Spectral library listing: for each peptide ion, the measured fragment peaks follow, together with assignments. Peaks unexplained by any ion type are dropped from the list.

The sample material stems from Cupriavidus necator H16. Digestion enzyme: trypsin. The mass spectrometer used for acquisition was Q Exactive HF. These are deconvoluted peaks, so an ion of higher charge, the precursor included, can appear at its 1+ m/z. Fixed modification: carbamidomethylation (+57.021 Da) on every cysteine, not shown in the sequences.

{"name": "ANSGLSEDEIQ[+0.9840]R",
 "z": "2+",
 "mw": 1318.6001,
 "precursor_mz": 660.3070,
 "ms2": [[102.055, 60, "E immonium"], [145.060, 75, "SG internal"], [158.093, 123, "a2"], [169.061, 294, "b2-17"], [175.119, 471, "y1"], [186.088, 668, "b2"], [202.083, 141, "NS internal"], [273.119, 134, "b3"], [304.162, 121, "y2"], [312.132, 98, "b4-18"], [313.116, 264, "b4-17"], [546.292, 147, "y4"], [790.350, 193, "y6"], [859.377, 85, "y7-18"], [877.390, 1000, "y7"], [990.462, 101, "y8"], [1047.490, 331, "y9"], [1134.515, 311, "y10"]]}
Confidence: 99%

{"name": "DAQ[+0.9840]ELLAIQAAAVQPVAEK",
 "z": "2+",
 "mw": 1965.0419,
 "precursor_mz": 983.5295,
 "ms2": [[101.071, 59, "Q immonium"], [129.102, 88, "y1-18"], [130.086, 64, "y1-17"], [147.113, 163, "y1"], [159.077, 137, "a2"], [169.134, 65, "PV-28 internal"], [187.072, 257, "b2"], [197.129, 107, "PV internal"], [200.103, 46, "QA internal"], [201.087, 150, "AQ[+0.9840] internal"], [214.119, 47, "AAA internal"], [228.134, 54, "VQ internal"], [241.082, 58, "Q[+0.9840]E-18 internal"], [242.150, 64, "IQ internal"], [243.133, 87, "EL internal"], [258.146, 88, "y2-18"], [259.092, 227, "Q[+0.9840]E internal"], [268.166, 103, "PVA internal"], [276.155, 116, "y2"], [298.211, 56, "LLA internal"], [299.173, 48, "AVQ internal"], [300.155, 83, "VAE internal"], [313.188, 115, "AIQ internal"], [316.114, 307, "b3"], [330.130, 124, "AQ[+0.9840]E internal"], [347.193, 341, "y3"], [354.166, 70, "Q[+0.9840]EL-18 internal"], [372.176, 135, "Q[+0.9840]EL internal"], [397.208, 130, "PVAE internal"], [427.150, 53, "b4-18"], [443.214, 64, "AQ[+0.9840]EL internal"], [445.157, 405, "b4"], [530.246, 78, "a5"], [540.231, 71, "b5-18"], [543.314, 1000, "y5"], [558.241, 341, "b5"], [653.364, 114, "y6-18"], [654.347, 301, "y6-17"], [742.363, 378, "b7"], [770.438, 125, "y7"], [841.476, 183, "y8"], [855.448, 86, "b8"], [912.515, 260, "y9"], [1054.543, 60, "b10"], [1094.588, 138, "y11-17"], [1111.611, 282, "y11"], [1224.698, 249, "y12"], [1295.731, 250, "y13"]]}
Confidence: 99%

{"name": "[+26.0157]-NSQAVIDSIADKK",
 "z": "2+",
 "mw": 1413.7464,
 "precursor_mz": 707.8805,
 "ms2": [[101.072, 313, "Q immonium"], [113.071, 472, "a1"], [129.102, 1000, "y1-18"], [130.087, 233, "y1-17"], [141.066, 241, "b1"], [147.113, 217, "y1"], [200.104, 643, "a2"], [210.087, 340, "b2-18"], [228.098, 833, "b2"], [244.129, 171, "DK internal"], [275.208, 541, "y2"], [338.146, 471, "b3-18"], [339.131, 374, "b3-17"], [356.156, 845, "b3"], [387.185, 159, "DSIA internal"], [390.230, 158, "y3"], [410.167, 298, "b4-17"], [427.193, 795, "b4"], [461.270, 155, "y4"], [661.390, 285, "y6"], [776.411, 350, "y7"], [889.500, 826, "y8"], [988.564, 396, "y9"], [1059.602, 680, "y10"], [1187.652, 178, "y11"]]}
Confidence: 85%